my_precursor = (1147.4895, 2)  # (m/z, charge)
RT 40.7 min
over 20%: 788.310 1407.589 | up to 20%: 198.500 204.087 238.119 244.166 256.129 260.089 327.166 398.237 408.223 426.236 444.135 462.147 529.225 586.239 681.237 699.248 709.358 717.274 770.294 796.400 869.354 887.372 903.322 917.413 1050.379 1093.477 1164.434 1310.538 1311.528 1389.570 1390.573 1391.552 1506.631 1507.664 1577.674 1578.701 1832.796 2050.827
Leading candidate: SGDSDPSAAVPGC[Carbamidomethyl]C[Carbamidomethyl]HSGFFNPK
Confidence: 0.90
Calculated mass: 2292.9528 Da; Precursor mass error: +5.1 ppm; Intensity explained: 77%; Bond coverage: 10 of 21; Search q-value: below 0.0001; Protein match: GA4 desaturase (SMACR_08858, A0A8S8ZFC6); Neutral mass: 2292.964 Da
Annotated peaks:
m/z 238.12: internal PSA-H2O
m/z 244.17: y2
m/z 256.13: internal PSA
m/z 260.09: b3
m/z 327.17: internal PSAA
m/z 426.24: internal PSAAV
m/z 444.14: b5-H2O
m/z 462.15: b5
m/z 699.25: b8-H2O
m/z 709.36: y6
m/z 717.27: b8
m/z 770.29: b9-H2O
m/z 788.31: b9
m/z 796.40: y7
m/z 869.35: b10-H2O
m/z 887.37: b10
m/z 1093.48: y9
m/z 1310.54: y11
m/z 1389.57: y12-H2O
m/z 1390.57: y12-NH3
m/z 1407.59: y12
m/z 1577.67: y14
m/z 1832.80: y17
m/z 2050.83: b20

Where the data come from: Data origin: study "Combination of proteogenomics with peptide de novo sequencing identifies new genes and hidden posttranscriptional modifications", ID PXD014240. Organism(s): Sordaria macrospora. Conditions of this sample: strain: R19027 (wild type); genotype: wild type; genome: PRJNA391581; material: mycelium; time: 7 days; medium: BMM liquid medium; method: trypsin digestion, pH 8. Cleaved with trypsin.